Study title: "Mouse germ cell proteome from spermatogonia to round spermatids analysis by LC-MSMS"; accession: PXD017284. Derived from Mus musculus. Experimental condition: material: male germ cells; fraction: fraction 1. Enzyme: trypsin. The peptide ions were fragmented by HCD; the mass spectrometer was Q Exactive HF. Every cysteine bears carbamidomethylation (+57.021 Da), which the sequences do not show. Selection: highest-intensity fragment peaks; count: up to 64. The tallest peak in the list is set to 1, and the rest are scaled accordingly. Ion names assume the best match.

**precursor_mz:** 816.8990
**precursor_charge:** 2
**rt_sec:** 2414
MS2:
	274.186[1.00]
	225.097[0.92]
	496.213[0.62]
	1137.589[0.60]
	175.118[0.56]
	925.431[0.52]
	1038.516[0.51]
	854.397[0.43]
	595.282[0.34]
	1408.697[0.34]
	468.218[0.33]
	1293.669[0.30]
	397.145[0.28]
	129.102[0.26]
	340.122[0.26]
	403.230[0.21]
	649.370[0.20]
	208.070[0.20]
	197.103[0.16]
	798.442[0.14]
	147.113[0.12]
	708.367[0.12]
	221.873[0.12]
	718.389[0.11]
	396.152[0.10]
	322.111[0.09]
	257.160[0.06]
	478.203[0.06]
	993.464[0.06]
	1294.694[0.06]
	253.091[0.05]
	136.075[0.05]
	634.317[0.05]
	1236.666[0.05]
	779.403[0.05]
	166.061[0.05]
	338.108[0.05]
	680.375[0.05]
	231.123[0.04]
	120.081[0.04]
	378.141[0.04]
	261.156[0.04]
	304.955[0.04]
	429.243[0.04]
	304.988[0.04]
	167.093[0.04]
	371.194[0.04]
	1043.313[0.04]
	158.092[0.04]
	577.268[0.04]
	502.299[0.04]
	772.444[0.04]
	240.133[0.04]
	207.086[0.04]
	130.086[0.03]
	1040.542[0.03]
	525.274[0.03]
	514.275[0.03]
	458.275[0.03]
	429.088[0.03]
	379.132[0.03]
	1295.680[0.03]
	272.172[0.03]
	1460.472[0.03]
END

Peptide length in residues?
Number of residues: 16.

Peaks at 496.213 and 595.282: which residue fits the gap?
With a residue mass of 99.068, valine (V) matches the gap of 99.069.

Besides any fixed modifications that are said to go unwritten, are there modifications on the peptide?
No modifications to list.

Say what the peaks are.
y1 +R at 175.118, y2 +V at 274.186, y6 at 634.317, y8 +GY at 854.397, y9 +A at 925.431, y10 +I at 1038.516, y11 +V at 1137.589, y12 +V at 1236.666, y13 +G at 1293.669, y14 +D at 1408.697, b2 +SH at 225.097, b3 +D at 340.122, b4 +G at 397.145, b5 +V at 496.213, b6 +V at 595.282, b7 +I at 708.367, b8 +A at 779.403, y1-NH3 at 158.092, y2-NH3 at 257.160, b2-H2O at 207.086, b3-H2O at 322.111, b4-H2O at 379.132, b5-H2O at 478.203, b6-H2O at 577.268, a2 at 197.103, a5 at 468.218, internal-HD at 253.091, imm. Y at 136.075

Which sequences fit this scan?
SHDGVVIAGYTSGDVR (99%)

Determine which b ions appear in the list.
b2, b3, b4, b5, b6, b7 and b8.

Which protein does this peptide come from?
F-box/WD repeat-containing protein 8 (Fbxw8, Q8BIA4), residues 218 to 233.